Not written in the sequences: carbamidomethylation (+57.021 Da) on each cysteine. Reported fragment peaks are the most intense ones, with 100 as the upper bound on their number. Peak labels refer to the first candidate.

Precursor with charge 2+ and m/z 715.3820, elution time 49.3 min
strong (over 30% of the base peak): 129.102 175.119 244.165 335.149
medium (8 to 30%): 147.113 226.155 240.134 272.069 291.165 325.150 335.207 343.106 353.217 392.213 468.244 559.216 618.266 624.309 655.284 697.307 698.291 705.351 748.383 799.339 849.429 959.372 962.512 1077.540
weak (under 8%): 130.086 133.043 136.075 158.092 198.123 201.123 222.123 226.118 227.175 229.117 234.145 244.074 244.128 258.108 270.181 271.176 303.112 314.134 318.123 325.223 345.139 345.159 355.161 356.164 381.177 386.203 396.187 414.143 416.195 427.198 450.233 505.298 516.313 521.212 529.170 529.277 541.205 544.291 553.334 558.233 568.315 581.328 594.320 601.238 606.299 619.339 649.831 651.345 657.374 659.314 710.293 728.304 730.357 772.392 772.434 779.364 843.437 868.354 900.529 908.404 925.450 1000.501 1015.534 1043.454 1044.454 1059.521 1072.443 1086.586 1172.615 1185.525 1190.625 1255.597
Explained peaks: 147.113 is y1, 234.145 is y2, 291.165 is y3, 392.213 is y4, 505.298 is y5, 619.339 is y6, 748.383 is y7, 849.429 is y8, 962.512 is y9, 1077.540 is y10, 1190.625 is y11, 240.134 is b2, 353.217 is b3, 468.244 is b4, 581.328 is b5, 129.102 is y1-H2O, 130.086 is y1-NH3, 1059.521 is y10-H2O, 1172.615 is y11-H2O, 651.345 is y12-NH3++, 222.123 is b2-H2O, 335.207 is b3-H2O, 450.233 is b4-H2O, 325.223 is a3, 553.334 is a5, 345.139 is int. TEN, 386.203 is int. NLTG
Proposed peptide: (pyro)-QKLDLTENLTGSK
Certainty: confident, 99%
Precursor error: +2.4 ppm
Protein match: Proliferation marker protein Ki-67 (MKI67, P46013)
Protein's organism: Homo sapiens
Measured neutral mass: 1428.749 Da

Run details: This one is from Homo sapiens. The sample: clinical group: histologically normal; time: fetal; material: liver; extract: basic reversed-phase peptide fractionation; method: basic reversed-phase fractionation, LTQ Orbitrap Elite; fraction: 06. Fragmentation mode: HCD.